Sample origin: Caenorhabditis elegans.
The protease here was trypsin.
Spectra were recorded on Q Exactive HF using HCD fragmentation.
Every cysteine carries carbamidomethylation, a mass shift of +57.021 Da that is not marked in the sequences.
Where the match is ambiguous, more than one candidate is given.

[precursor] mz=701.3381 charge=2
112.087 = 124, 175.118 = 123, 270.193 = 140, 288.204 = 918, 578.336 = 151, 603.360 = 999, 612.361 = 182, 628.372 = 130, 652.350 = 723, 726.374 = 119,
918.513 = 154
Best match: RIS[+79.9663]LGS[+79.9663]PKDLR [strong]
Precursor mass error: +2.7 ppm | Neutral mass: 1400.662 Da | Residues the ladder does not order: R1-I2, S3-S6, P7-D9
Assigned peaks:
m/z 112.087: Imm-R-17
m/z 175.118: y1
m/z 270.193: b2
m/z 288.204: y2
m/z 628.372: y5
m/z 652.350: precursor-98(2+)